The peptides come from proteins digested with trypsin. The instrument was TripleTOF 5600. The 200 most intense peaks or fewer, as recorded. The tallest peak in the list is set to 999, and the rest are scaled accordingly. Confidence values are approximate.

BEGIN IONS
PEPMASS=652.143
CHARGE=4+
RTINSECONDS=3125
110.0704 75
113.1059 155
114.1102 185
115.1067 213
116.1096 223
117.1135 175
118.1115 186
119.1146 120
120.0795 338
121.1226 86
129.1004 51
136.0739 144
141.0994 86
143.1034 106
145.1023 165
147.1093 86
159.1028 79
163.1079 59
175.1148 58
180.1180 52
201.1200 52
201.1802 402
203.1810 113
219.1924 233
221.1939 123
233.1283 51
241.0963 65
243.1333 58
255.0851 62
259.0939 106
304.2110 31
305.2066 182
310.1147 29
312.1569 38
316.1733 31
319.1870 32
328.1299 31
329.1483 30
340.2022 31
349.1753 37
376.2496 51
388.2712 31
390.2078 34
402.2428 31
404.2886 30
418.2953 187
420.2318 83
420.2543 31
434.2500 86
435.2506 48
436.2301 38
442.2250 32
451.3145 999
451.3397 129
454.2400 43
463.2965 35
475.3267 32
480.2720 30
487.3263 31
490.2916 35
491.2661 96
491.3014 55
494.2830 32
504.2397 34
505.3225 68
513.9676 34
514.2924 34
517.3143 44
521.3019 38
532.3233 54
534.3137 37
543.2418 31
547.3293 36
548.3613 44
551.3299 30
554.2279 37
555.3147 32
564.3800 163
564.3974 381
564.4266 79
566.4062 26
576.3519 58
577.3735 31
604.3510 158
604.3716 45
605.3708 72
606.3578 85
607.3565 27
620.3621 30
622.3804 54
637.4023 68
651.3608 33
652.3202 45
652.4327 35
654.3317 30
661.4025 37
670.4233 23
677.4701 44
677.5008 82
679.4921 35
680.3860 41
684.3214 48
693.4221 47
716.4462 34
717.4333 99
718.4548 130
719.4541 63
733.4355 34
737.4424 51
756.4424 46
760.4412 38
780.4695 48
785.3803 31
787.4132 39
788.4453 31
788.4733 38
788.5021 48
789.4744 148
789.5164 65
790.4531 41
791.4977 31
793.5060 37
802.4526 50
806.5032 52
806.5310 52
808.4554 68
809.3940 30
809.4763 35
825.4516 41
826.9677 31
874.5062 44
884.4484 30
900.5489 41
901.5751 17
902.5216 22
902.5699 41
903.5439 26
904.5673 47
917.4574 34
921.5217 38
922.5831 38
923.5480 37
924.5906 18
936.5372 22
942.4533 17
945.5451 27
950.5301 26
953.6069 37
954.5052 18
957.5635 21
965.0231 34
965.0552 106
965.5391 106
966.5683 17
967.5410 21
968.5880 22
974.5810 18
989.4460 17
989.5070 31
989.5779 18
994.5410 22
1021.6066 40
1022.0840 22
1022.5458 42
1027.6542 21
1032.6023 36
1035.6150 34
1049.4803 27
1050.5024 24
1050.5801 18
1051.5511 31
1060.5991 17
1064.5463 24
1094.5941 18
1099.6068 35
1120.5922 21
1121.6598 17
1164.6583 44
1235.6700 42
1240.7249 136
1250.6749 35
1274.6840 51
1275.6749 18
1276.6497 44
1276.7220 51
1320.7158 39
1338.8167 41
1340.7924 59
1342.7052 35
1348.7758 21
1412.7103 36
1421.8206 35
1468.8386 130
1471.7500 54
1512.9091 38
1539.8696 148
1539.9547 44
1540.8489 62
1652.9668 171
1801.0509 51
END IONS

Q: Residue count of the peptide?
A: 15 residues long.

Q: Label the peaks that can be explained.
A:
y1 +K(+304.21): 451.3145
y2 +I: 564.3974
y3 +L: 677.4701
y4 +E: 806.5310
y5 +F: 953.6069
b1 +(+304.21)-I: 418.2953
b2 +S: 505.3225
b6: 1240.7249
b8 +VE: 1468.8386
b9 +A: 1539.8696
b10 +L: 1652.9668
b10^2: 826.9677
b12^2 +FE: 965.0552
y4-H2O: 788.5021
y4-NH3: 789.5164
y9-NH3: 1348.7758
b7-H2O^2: 661.4025
tag reporter: 113.1059
tag reporter: 114.1102
tag reporter: 115.1067
tag reporter: 116.1096
tag reporter: 117.1135
tag reporter: 118.1115
tag reporter: 119.1146
tag reporter: 121.1226

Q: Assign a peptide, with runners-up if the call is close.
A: (+304.21)-ISTSDK(+304.21)VEALFELIK(+304.21), probability 99%